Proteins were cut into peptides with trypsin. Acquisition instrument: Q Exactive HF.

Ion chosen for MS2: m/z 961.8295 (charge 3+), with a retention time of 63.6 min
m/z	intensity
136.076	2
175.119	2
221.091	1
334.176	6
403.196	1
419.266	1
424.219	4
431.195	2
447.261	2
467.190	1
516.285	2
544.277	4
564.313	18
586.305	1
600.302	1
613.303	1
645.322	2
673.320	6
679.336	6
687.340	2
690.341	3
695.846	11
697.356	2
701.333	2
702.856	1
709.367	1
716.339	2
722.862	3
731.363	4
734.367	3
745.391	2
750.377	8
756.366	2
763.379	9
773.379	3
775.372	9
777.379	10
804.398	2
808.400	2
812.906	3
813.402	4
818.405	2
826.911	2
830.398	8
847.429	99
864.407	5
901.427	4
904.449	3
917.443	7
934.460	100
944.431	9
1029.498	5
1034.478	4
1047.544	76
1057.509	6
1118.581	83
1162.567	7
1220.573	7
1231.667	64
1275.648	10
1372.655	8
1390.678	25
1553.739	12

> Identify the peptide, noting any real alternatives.
YGLLNETQDKLDYVLALSPADFLER, probability 0.99

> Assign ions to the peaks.
Y immonium (136.076), y_1 (175.119), b_2 (221.091), b_3 (334.176), a_4 (419.266), y_7(2+) (424.219), b_4 (447.261), b_5-NH3 (544.277), y_4 (564.313), b_6-NH3 (673.320), y_5 (679.336), b_6 (690.341), b_12(2+) (695.846), y_6 (750.377), b_7-H2O (773.379), b_13(2+) (777.379), b_14-NH3(2+) (818.405), b_14(2+) (826.911), y_7-NH3 (830.398), y_7 (847.429), y_8-NH3 (917.443), y_8 (934.460), b_9 (1034.478), y_9 (1047.544), y_10 (1118.581), b_10 (1162.567), y_11 (1231.667), b_11 (1275.648), b_12 (1390.678), b_13 (1553.739)